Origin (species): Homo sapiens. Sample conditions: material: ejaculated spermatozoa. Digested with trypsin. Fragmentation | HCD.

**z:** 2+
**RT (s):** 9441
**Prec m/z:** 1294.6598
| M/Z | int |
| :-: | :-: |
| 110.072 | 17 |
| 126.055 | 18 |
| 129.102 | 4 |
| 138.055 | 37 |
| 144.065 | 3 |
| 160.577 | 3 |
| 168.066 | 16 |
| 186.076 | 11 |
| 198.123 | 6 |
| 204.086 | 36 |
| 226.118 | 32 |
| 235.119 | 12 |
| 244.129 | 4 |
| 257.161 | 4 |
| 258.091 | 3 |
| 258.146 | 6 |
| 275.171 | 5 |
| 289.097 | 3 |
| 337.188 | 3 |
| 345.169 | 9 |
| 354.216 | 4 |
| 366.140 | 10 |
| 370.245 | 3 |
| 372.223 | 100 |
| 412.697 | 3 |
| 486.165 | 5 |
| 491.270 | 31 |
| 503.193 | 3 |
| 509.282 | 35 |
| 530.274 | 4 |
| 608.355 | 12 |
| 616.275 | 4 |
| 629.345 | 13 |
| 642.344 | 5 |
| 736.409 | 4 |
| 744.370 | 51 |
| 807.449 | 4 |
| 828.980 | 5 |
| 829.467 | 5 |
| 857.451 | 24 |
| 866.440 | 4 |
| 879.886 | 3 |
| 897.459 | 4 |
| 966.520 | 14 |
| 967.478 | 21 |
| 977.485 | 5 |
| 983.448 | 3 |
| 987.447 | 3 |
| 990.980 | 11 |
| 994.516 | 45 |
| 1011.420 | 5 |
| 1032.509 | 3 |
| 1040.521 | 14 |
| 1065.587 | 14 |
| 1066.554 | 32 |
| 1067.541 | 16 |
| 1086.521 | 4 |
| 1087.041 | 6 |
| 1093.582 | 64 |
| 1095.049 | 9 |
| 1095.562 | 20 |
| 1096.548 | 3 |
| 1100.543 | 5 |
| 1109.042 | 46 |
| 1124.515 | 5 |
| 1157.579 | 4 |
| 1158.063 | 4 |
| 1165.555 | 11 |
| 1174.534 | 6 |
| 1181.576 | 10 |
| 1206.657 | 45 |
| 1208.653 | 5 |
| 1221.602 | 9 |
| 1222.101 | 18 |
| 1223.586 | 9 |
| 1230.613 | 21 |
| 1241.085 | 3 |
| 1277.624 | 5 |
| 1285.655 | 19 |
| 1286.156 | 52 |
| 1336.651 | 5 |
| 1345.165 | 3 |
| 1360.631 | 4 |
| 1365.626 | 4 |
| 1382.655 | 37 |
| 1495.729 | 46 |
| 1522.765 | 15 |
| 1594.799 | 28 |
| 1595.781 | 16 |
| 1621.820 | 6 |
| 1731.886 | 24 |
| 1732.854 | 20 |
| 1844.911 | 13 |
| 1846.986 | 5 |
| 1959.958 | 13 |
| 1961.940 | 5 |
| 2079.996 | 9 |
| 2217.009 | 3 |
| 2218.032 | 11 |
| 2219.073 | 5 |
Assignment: KLQC[Carbamidomethyl]VDLHVISNDVC[Carbamidomethyl]AQVHPQK
Confidence: 0.99
Modifications: carbamidomethylation on C4 and carbamidomethylation on C15
Molecular formula: C110H182N34O34S2
Mass error: +2.0 ppm
Share of listed intensity explained: 74%
From protein: Prostate-specific antigen (KLK3, P07288)
Organism: Homo sapiens
Fragment ions:
| m/z | ion |
|---|---|
| 110.072 | imm. H |
| 129.102 | y1-H2O |
| 198.123 | internal PQ-CO |
| 226.118 | internal PQ |
| 235.119 | internal HP |
| 257.161 | y2-H2O |
| 258.146 | y2-NH3 |
| 275.171 | y2 |
| 289.097 | internal QC[Carbamidomethyl] |
| 354.216 | y3-H2O |
| 370.245 | b3 |
| 372.223 | y3 |
| 491.270 | y4-H2O |
| 503.193 | internal QC[Carbamidomethyl]VD |
| 509.282 | y4 |
| 530.274 | b4 |
| 608.355 | y5 |
| 629.345 | b5 |
| 736.409 | y6 |
| 744.370 | b6 |
| 807.449 | y7 |
| 857.451 | b7 |
| 866.440 | y15 2+ |
| 966.520 | a8 |
| 967.478 | y8 |
| 977.485 | b8-NH3 |
| 990.980 | b17 2+ |
| 994.516 | b8 |
| 1040.521 | b18 2+ |
| 1065.587 | a9 |
| 1066.554 | y9 |
| 1093.582 | b9 |
| 1100.543 | b19-NH3 2+ |
| 1109.042 | b19 2+ |
| 1157.579 | b20 2+ |
| 1165.555 | y20-NH3 2+ |
| 1181.576 | y10 |
| 1206.657 | b10 |
| 1221.602 | b21 2+ |
| 1222.101 | y21-NH3 2+ |
| 1230.613 | y21 2+ |
| 1277.624 | y11-H2O |
| 1285.655 | prec-H2O 2+ |
| 1286.156 | prec-NH3 2+ |
| 1365.626 | y12-NH3 |
| 1382.655 | y12 |
| 1495.729 | y13 |
| 1522.765 | b13 |
| 1594.799 | y14 |
| 1621.820 | b14 |
| 1731.886 | y15 |
| 1844.911 | y16 |
| 1959.958 | y17 |
| 2079.996 | b18 |
| 2219.073 | y19 |